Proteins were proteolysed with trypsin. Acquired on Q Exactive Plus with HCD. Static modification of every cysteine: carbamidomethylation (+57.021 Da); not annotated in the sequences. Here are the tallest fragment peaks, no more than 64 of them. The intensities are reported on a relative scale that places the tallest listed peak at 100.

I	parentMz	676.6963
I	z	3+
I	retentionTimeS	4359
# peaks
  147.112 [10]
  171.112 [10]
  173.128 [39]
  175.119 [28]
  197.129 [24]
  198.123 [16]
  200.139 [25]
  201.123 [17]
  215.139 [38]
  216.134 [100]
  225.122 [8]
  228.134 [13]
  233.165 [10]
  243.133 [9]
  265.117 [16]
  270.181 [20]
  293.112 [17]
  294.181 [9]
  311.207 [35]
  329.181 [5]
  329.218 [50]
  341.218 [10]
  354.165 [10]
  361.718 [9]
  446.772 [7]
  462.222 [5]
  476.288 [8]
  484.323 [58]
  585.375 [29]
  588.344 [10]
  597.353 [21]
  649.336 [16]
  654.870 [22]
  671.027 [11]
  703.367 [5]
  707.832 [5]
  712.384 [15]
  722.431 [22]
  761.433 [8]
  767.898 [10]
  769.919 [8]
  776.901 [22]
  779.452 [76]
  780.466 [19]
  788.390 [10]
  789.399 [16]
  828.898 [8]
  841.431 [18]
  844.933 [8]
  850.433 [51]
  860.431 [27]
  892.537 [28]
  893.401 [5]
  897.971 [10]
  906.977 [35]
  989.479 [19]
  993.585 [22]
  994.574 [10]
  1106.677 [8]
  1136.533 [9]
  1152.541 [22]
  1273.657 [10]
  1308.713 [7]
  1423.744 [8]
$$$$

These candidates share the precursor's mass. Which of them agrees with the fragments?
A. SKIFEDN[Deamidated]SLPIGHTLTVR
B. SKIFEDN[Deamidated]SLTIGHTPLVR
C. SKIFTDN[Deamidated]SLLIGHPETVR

Result: B, SKIFEDN[Deamidated]SLTIGHTPLVR.

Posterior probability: 0.99
Marked peaks: y(1) at 175.119, y(4) at 484.323, y(5) at 585.375, y(6) at 722.431, y(6)^2 at 361.718, y(7) at 779.452, y(8) at 892.537, y(8)^2 at 446.772, y(9) at 993.585, y(10) at 1106.677, y(11)^2 at 597.353, y(12) at 1308.713, y(12)^2 at 654.870, y(13) at 1423.744, y(13)^2 at 712.384, y(14)^2 at 776.901, y(15)^2 at 850.433, y(16)^2 at 906.977, b(2) at 216.134, b(3) at 329.218, b(4) at 476.288, y(7)-H2O at 761.433, y(11)-H2O^2 at 588.344, y(14)-H2O^2 at 767.898, y(15)-H2O^2 at 841.431, y(16)-H2O^2 at 897.971, b(2)-H2O at 198.123, b(3)-H2O at 311.207, p-NH3^3 at 671.027, internal IG at 171.112, internal SL-CO at 173.128, internal LT-H2O at 197.129, internal SL at 201.123, internal LT at 215.139